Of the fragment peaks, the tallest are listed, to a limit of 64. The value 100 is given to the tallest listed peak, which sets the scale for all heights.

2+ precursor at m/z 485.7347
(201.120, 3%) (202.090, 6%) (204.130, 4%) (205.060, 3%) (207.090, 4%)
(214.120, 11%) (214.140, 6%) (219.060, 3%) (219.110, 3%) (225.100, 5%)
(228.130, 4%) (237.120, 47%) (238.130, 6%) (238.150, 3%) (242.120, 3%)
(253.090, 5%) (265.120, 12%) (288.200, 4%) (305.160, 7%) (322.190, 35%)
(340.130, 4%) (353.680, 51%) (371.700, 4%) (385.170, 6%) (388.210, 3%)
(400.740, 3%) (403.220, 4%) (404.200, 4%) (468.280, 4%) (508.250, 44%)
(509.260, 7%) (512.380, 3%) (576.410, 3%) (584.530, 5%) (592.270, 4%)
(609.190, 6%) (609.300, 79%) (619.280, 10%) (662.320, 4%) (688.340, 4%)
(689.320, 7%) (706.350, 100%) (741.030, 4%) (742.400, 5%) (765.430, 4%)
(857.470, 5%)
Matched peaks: 322.190 -> y2; 508.250 -> y4; 609.300 -> y5; 706.350 -> y6; 353.680 -> y6++; 404.200 -> y7++; 265.120 -> b2; 305.160 -> y2-NH3; 592.270 -> y5-NH3; 688.340 -> y6-H2O; 689.320 -> y6-NH3; 237.120 -> a2; 385.170 -> PTGE internal
First choice: YTPTGEFR (firm)
Mods: none
Theoretical neutral mass: 969.4556 Da
Cleavages seen: 5 of 7
Protein match: Dolichyl-diphosphooligosaccharide--protein glycosyltransferase subunit STT3A (Stt3a, A0A8I6AND0)
Location: 666-673
Taxon: Rattus norvegicus
Neutral mass: 969.455 Da
Termini: one end was not made by the enzyme

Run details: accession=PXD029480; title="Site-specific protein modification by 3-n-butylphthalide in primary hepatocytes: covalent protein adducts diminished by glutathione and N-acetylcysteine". This sample is of Rattus norvegicus origin. The peptides result from digestion with trypsin. The experiment used Q Exactive HF-X as its mass spectrometer.